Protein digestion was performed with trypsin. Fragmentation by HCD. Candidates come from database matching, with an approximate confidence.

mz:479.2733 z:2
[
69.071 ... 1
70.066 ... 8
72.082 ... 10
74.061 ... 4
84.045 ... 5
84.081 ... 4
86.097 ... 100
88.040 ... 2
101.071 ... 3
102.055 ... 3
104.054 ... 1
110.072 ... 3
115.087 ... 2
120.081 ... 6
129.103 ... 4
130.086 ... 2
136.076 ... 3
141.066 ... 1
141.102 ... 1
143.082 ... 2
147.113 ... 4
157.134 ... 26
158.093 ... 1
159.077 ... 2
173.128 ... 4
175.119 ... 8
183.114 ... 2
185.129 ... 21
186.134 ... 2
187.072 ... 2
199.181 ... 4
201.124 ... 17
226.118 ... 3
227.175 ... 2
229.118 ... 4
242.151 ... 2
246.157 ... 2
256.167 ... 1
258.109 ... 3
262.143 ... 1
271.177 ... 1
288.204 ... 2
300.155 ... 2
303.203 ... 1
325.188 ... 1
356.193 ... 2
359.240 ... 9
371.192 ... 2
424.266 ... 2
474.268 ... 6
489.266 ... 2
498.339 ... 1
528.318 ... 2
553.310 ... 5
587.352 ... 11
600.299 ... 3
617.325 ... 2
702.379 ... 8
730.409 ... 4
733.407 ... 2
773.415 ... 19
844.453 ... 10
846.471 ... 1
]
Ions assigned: 175.12: y1 +R; 288.20: y2 +L; 359.24: y3 +A; 474.27: y4 +D; 587.35: y5 +L; 702.38: y6 +D; 773.42: y7 +A; 844.45: y8 +A; 185.13: b2 +LA; 256.17: b3 +A; 371.19: b4 +D; 158.09: y1-17; 271.18: y2-17; 157.13: a2; 115.09: internal AA-28; 143.08: internal AA; 159.08: internal AD-28; 187.07: internal AD; 201.12: internal DL-28; 229.12: internal DL; 258.11: internal AAD; 300.16: internal ADL; 86.10: Imm-L/I; 88.04: Imm-D; 186.13: b2 iso1
Leading candidate: LAADLDALR (prob. 0.99)
Elemental formula: C41H72N12O14; Matched intensity: 70%; Bonds covered: 8 of 8; Precursor neutral mass: 956.532 Da